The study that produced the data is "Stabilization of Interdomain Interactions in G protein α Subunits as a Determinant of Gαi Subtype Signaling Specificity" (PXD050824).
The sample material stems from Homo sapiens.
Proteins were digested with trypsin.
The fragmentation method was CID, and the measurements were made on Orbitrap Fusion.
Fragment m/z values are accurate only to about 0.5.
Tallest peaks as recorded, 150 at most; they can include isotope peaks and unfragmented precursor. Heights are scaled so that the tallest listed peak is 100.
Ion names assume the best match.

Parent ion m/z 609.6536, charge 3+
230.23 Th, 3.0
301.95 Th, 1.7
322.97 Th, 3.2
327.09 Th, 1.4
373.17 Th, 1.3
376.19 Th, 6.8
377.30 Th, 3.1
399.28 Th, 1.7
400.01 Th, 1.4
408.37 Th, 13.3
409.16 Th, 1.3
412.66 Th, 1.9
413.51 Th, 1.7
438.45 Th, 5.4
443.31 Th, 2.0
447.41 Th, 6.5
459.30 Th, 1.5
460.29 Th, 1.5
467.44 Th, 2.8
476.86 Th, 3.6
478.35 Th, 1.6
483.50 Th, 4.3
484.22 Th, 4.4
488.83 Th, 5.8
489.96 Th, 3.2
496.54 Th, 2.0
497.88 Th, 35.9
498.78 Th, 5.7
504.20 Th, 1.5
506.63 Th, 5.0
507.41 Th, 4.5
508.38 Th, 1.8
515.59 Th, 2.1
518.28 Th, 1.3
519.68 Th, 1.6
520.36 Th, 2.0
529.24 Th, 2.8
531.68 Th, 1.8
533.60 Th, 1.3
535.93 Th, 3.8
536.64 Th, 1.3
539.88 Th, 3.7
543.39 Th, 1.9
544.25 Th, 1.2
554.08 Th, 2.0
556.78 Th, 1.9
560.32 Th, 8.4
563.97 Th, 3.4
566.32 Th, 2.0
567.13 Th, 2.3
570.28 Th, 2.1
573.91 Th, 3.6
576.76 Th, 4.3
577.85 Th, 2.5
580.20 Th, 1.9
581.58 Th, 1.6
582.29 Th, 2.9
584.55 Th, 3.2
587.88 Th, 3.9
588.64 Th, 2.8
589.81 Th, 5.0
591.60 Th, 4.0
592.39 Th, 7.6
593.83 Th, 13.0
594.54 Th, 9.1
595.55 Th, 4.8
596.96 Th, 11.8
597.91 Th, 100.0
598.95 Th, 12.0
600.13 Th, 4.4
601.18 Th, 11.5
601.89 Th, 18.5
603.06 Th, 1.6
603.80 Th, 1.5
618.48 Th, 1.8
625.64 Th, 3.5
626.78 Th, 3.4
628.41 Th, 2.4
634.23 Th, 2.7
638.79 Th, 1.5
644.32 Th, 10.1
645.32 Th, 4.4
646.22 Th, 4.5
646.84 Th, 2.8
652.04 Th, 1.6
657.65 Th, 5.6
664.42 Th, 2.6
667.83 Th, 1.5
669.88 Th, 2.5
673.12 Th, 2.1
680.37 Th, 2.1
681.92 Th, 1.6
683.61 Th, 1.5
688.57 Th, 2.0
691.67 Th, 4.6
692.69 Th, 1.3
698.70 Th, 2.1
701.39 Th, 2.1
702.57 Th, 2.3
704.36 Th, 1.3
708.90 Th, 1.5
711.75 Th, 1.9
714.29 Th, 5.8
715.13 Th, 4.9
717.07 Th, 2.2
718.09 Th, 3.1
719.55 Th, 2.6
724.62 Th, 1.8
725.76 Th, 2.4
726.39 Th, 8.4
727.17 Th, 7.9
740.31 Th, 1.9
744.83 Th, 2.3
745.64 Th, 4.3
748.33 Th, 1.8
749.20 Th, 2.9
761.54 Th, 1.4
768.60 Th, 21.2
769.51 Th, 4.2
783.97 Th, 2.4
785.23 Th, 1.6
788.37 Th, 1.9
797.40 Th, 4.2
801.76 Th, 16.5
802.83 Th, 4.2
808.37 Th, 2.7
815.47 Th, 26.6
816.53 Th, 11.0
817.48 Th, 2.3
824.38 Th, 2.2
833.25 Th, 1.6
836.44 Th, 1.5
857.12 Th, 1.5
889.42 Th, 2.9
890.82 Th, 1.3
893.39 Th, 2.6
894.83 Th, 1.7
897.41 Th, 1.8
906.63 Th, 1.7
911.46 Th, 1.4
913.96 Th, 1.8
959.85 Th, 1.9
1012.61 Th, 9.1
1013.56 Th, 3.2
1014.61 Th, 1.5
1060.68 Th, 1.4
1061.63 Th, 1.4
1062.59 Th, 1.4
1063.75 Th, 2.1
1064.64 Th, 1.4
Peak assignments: 376.19 (y4); 560.32 (y6 +LA); 815.47 (y9 +PTG); 408.37 (y9 2+); 680.37 (b4); 1012.61 (b8); 726.39 (b13 2+); 497.88 (b8-H2O 2+); 596.96 (b10-H2O 2+); 816.53 (y9 M+1); 1013.56 (b8 M+1)
First choice: [+229.1629]-LYSSGSSTPTGLAGGSR (0.99)
PTMs: a TMT 6/10/11-plex tag on the N-terminus
Precursor mass error: +0.9 ppm
Intensity explained: 20%
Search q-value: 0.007
Source protein: Signal-induced proliferation-associated 1-like protein 3 (SIPA1L3, O60292)
Location: 1380-1396
Taxon: Homo sapiens
Residues the ladder does not order: L1-S4, G5-T8, P9-G11, L12-A13, G14-R17